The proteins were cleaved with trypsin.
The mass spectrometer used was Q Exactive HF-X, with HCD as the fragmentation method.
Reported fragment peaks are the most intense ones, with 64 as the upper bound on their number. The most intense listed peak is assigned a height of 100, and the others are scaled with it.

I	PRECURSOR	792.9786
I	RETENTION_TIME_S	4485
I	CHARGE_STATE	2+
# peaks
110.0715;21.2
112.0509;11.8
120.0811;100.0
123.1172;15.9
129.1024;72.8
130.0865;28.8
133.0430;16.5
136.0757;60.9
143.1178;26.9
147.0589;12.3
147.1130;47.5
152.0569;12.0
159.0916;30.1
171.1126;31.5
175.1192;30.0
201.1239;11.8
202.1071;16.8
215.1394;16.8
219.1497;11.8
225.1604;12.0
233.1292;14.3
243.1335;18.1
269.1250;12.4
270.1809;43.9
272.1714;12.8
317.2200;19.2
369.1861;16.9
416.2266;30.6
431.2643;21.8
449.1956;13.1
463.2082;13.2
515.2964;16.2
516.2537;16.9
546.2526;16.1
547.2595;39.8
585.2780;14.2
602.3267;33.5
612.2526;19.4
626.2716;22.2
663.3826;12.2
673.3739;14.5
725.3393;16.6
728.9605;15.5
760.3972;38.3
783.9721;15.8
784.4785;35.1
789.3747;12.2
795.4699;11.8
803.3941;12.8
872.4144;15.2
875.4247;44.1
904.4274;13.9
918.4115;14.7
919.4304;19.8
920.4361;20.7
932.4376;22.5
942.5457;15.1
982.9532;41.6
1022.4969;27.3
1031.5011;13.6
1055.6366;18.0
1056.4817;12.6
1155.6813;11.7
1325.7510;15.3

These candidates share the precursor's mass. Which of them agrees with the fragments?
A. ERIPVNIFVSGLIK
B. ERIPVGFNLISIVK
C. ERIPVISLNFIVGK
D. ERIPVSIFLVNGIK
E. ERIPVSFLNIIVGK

It's D: ERIPVSIFLVNGIK. The b and y ion matches total 3 for A, 1 for B, 2 for C, 8 for D and 2 for E.

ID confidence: very strong, 99%
Peak labels: immonium F at 120.0811; y1-H2O at 129.1024; y1 at 147.1130; p-NH3 2+ at 784.4785; y1-NH3 at 130.0865; y4 at 431.2643; y3 at 317.2200; b9 at 1055.6366; p-H2O 2+ at 783.9721; b12 at 1325.7510; b8 at 942.5457; b2-NH3 at 269.1250; b12 2+ at 663.3826; b7 at 795.4699